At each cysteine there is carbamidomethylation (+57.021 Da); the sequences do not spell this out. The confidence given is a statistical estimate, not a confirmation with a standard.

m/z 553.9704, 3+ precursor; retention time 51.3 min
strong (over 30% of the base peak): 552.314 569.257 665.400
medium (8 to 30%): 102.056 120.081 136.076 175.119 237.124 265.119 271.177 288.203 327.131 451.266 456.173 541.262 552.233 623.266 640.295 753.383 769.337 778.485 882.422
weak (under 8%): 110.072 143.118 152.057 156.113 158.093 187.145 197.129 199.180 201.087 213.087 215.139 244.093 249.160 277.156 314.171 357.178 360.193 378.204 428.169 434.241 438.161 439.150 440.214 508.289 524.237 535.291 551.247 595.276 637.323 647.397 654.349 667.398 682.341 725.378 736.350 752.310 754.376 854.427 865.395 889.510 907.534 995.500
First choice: LPDNELAELITYIR [0.99]
Modifications: none
Molecular formula: C75H122N18O24
Calculated mass: 1658.8879 Da
Mass error: +0.9 ppm
Matched intensity: 85%
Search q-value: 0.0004
Observed mass: 1658.889 Da
Residues the ladder does not order: L1-P2, D3-N4
Labelled peaks: 102.056 immonium E; 136.076 immonium Y; 158.093 y_1-NH3; 175.119 y_1; 187.145 int(IT-CO); 197.129 int(IT-H2O); 201.087 int(AE); 213.087 int(PD); 215.139 int(IT); 237.124 int(TY-CO); 244.093 int(NE); 249.160 int(YI-CO); 265.119 int(TY); 271.177 y_2-NH3; 277.156 int(YI); 288.203 y_2; 314.171 int(ELA); 327.131 int(PDN); 357.178 int(NEL); 360.193 int(ITY-H2O); 378.204 int(ITY); 434.241 y_3-NH3; 440.214 b_4; 451.266 y_3; 456.173 int(PDNE); 535.291 y_4-NH3; 541.262 a_5; 551.247 b_5-H2O; 552.233 b_5-NH3; 552.314 y_4; 569.257 b_5; 640.295 int(PDNELA); 654.349 a_6; 665.400 y_5; 682.341 b_6; 725.378 y_12++; 736.350 b_7-NH3; 753.383 b_7; 778.485 y_6; 854.427 a_8; 865.395 b_8-NH3; 882.422 b_8; 889.510 y_7-H2O; 907.534 y_7; 995.500 b_9

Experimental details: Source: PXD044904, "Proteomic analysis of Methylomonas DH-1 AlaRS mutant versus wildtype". The sample material stems from Methylomonas sp. The sample: strain: DH-1; material: cells; medium: nitrate mineral salts medium with 20% methane. Digestion protease: trypsin. Which instrument and fragmentation? Q Exactive Plus and HCD.